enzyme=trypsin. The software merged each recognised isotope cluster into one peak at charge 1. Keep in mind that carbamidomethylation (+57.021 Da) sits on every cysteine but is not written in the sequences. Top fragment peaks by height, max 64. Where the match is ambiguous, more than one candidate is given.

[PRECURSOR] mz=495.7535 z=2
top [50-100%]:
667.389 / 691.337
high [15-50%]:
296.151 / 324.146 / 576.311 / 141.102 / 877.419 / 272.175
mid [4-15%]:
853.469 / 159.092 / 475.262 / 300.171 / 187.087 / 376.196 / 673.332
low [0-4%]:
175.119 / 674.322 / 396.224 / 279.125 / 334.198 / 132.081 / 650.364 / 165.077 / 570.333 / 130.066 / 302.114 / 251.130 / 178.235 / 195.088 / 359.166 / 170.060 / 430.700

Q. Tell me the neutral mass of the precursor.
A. 989.492 Da; that is (m/z − 1.00728) times 2.

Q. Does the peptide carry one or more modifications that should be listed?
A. No, none to report.

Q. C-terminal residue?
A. R = arginine.

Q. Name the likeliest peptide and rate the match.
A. LWDTVSNR (high)

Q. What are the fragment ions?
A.
mz,ion
691.337,y6
576.311,y5
877.419,y7
272.175,a2
159.092,Imm-W
475.262,y4
300.171,b2
376.196,y3
673.332,y6-H2O
175.119,y1
302.114,internal WD
359.166,y3-NH3
430.700,y7-NH3++

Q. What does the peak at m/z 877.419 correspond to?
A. mz=877.419; ion=y7; description=the last 7 residues (WDTVSNR), charge 1+

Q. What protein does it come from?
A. Cleavage stimulation factor 50 kDa subunit (LOC118278537, A0A9R0E576, Spodoptera frugiperda), residues 291 to 298 (shared; other genes: 1).

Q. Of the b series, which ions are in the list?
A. b2.

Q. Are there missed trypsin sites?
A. The peptide contains none.